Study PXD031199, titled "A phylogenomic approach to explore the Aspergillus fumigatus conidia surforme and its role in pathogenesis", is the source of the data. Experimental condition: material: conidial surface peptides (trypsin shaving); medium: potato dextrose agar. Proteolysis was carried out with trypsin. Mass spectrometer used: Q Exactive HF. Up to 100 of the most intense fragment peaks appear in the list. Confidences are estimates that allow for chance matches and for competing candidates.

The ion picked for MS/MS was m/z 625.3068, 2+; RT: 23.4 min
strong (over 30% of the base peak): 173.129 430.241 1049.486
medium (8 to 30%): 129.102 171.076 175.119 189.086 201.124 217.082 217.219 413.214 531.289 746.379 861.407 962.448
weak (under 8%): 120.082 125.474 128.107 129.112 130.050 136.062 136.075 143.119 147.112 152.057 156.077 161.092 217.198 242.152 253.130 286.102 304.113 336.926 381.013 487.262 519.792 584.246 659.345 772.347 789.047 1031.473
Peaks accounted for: y_1 = 175.119 | y_4 = 430.241 | y_5 = 531.289 | y_6 = 659.345 | y_7 = 746.379 | y_8 = 861.407 | y_9 = 962.448 | y_10 = 1049.486 | b_2 = 201.124 | y_4-NH3 = 413.214 | y_10-H2O = 1031.473 | a_2 = 173.129 | int(ST-CO) = 161.092 | int(ST-H2O) = 171.076 | int(ST) = 189.086 | int(TD) = 217.082 | int(STD-H2O) = 286.102 | int(STD) = 304.113
Match: SLSTDSQTPTGR
P(correct): 99%
Modifications: none; Elemental formula: C49H84N16O22; Share of listed intensity explained: 70%; Bond coverage: 8 of 11; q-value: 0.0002; Measured neutral mass: 1248.599 Da